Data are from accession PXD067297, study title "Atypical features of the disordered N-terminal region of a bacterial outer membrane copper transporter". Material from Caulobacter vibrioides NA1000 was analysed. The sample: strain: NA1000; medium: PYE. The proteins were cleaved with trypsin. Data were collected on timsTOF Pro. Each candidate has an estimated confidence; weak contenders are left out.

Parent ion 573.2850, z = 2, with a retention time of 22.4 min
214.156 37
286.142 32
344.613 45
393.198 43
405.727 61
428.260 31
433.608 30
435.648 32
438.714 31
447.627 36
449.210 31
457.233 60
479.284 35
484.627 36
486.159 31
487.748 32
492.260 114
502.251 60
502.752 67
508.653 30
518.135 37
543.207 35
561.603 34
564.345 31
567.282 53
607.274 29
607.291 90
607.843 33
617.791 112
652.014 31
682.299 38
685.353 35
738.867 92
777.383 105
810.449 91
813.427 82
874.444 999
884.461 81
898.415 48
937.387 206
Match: AAEPGLDVM(ox)AR (confidence 0.99)
Modifications: oxidation on M9 | Elemental formula: C47H80N14O17S | Calculated monoisotopic mass: 1144.5547 Da | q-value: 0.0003 | Source protein: PaaI-family thioesterase (CCNA_03760, A0A0H3CE86) | Position in protein: 94-104 | Observed mass: 1144.555 Da | Order not fixed by the main ion series: G5-L6, M9-R11
Fragment annotation: 874.444: y8+, 492.260: y4+, 777.383: y7+, 810.449: y8-CH4SO+, 607.291: y5+, 502.752: y9++ 13C, 502.251: y9++, 393.198: y3+, 286.142: int(GLD), 428.260: y4-CH4SO+